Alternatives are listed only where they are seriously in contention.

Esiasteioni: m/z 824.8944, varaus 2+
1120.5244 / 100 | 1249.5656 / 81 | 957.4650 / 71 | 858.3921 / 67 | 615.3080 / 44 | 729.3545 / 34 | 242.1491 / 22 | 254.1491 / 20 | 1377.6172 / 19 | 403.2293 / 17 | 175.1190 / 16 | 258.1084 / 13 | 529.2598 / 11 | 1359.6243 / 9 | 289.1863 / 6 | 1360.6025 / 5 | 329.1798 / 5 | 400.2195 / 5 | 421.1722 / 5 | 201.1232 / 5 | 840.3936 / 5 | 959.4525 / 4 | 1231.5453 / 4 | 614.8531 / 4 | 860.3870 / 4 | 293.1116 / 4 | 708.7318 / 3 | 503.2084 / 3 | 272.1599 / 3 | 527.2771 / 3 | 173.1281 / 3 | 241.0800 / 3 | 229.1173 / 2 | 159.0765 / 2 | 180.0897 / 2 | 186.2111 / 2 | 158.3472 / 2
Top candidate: ASLQEYVENPDLDR (0.99)
Elemental formula: C70H109N19O27
Protein match: Serine/threonine-protein kinase/endoribonuclease IRE2 (ERN2, Q76MJ5)
Measured neutral mass: 1647.774 Da
Fragment annotation: {"y1": 175.1190, "y3": 403.2293, "y5": 615.3080, "y6": 729.3545, "y7": 858.3921, "y8": 957.4650, "y9": 1120.5244, "y10": 1249.5656, "y11": 1377.6172, "b2": 159.0765, "b3": 272.1599, "b4": 400.2195, "b5": 529.2598, "b12": 1359.6243, "y7-H2O": 840.3936, "y10-H2O": 1231.5453, "y11-NH3": 1360.6025, "b3-H2O": 254.1491, "SL-CO internal": 173.1281, "SL internal": 201.1232, "VE internal": 229.1173, "LQ internal": 242.1491, "QE internal": 258.1084, "EY internal": 293.1116, "SLQ internal": 329.1798, "QEY internal": 421.1722}

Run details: Sample species: Homo sapiens. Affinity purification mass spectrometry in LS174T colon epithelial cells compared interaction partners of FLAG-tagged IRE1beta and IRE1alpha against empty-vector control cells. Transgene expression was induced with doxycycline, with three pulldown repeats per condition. The sample: strain: LS174T; material: colon epithelial cell line. Proteolysis: trypsin. Data acquired on Q Exactive. Charge deconvolution was applied to those fragments whose charge was readable.